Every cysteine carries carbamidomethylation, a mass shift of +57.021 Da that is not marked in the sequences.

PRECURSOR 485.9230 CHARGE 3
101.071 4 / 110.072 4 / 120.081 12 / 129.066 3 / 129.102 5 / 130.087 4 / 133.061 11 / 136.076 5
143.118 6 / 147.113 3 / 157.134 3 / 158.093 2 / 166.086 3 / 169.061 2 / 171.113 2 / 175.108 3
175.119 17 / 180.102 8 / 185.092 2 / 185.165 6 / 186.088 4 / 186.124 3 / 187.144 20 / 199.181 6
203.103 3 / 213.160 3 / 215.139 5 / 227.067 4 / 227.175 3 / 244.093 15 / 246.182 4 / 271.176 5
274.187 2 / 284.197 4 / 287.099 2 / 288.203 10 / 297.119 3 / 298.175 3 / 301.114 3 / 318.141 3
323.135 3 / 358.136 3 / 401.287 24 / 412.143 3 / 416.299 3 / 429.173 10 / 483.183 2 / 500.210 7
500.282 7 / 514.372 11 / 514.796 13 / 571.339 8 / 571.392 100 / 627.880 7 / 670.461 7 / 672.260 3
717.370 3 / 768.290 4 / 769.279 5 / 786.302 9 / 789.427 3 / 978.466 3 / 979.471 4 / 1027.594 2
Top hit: DQGQAGDNVGLLLR
Confidence: 0.99
Alternative assignments: none
Molecular formula: C60H102N20O22
Error: -0.4 ppm
Bonds covered: 11 of 13
Protein's organism: Cupriavidus necator
Residues whose order the peaks leave open: D1-Q2, G6-D7
What each peak is:
101.071 immonium Q
129.066 int(AG)
143.118 int(GL-CO)
158.093 y1-NH3
171.113 int(GL)
175.119 y1
186.088 int(QG)
199.181 int(LL-CO)
227.067 b2-NH3
227.175 int(LL)
244.093 b2
271.176 y2-NH3
284.197 int(GLL)
287.099 int(GDN)
288.203 y2
301.114 b3
358.136 int(AGDN)
401.287 y3
412.143 b4-NH3
429.173 b4
483.183 b5-NH3
500.210 b5
514.372 y4
571.392 y5
670.461 y6
672.260 b7
768.290 b8-H2O
769.279 b8-NH3
786.302 b8
1027.594 y10

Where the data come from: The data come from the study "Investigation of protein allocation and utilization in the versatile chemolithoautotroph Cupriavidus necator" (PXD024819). Sample species: Cupriavidus necator H16. The sample: strain: H16 (DSM 428); genome: GCA_000009285.2; material: whole cells; setting: chemostat steady state; medium: minimal medium, ammonium limitation (fructose carbon source); dilution rate: 0.20 per hour. Protein digestion was performed with trypsin. Instrument and fragmentation method: Q Exactive HF, HCD.